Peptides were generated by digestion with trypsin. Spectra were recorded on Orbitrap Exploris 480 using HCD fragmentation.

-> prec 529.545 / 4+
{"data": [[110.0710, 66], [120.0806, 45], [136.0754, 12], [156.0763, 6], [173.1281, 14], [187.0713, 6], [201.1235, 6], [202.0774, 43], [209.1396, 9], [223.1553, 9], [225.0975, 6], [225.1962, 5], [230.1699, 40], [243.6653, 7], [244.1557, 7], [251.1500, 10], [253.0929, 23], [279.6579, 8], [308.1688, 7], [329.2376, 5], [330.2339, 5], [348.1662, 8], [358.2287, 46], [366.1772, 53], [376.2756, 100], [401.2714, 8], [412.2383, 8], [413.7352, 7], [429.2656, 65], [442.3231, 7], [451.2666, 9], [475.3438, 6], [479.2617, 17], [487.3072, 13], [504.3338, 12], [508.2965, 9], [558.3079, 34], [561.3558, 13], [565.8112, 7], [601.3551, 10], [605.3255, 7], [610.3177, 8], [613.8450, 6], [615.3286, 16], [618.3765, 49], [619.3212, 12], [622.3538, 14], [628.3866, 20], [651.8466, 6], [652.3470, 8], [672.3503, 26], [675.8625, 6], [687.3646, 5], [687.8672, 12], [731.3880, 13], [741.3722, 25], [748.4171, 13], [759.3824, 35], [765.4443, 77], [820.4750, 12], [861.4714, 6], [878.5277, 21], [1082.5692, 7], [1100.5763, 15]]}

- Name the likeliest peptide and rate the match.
  * [+229.1629]-QAEGGSILDHIFGGQK[+229.1629] 0.99

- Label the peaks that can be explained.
    110.0710 imm H
  120.0806 imm F
  173.1281 int(SI-CO)
  187.0713 int(EG)
  201.1235 int(SI)
  223.1553 int(HI-CO)
  225.0975 int(DH-CO)
  230.1699 tag ion
  244.1557 y2-NH3++
  251.1500 int(HI)
  253.0929 int(DH)
  330.2339 a1+
  358.2287 b1+
  366.1772 int(LDH)
  376.2756 y1+
  401.2714 a2+
  412.2383 b2-NH3+
  429.2656 b2+
  479.2617 int(ILDH)
  487.3072 y2-NH3+
  504.3338 y2+
  508.2965 y7++
  558.3079 b3+
  561.3558 y3+
  565.8112 y8++
  601.3551 y4-NH3+
  610.3177 b10-H2O++
  613.8450 y9-NH3++
  615.3286 b4+
  618.3765 y4+
  619.3212 b10++
  622.3538 y9++
  672.3503 b5+
  675.8625 b11++
  731.3880 a6+
  741.3722 b6-H2O+
  748.4171 y5-NH3+
  759.3824 b6+
  765.4443 y5+
  878.5277 y6+
  1082.5692 b9-H2O+
  1100.5763 b9+

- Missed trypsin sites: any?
  None.